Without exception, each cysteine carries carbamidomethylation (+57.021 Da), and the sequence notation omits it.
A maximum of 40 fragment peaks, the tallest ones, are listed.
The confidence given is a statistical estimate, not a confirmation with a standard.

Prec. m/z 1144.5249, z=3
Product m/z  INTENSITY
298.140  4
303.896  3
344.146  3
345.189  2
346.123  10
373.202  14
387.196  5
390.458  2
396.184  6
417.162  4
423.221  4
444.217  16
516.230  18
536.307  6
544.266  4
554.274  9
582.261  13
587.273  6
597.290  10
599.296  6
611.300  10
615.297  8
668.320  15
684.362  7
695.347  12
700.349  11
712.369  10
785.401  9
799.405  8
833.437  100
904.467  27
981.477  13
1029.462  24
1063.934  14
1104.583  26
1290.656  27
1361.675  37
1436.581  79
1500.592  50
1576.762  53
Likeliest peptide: AVTDEVLAGPFAAQSVFEVYEDQCHGFM[+15.9949]AAR - 0.60
Measured neutral mass: 3430.553 Da
Peak labels:
mz,ion
1500.592,y12
1029.462,y9-CH4SO
516.230,b5
668.320,y6
611.300,y5
597.290,b6-H2O
615.297,b6
799.405,b8

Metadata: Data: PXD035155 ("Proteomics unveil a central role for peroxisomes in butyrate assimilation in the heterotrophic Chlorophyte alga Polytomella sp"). The sample analysed here came from Polytomella sp. SAG 198.80. Recorded for this sample: strain: SAG 198.80; material: cells; medium: HAP medium with acetate (1 gC/L); time: exponential growth phase. For digestion, trypsin was used. Instrument used: Q Exactive HF.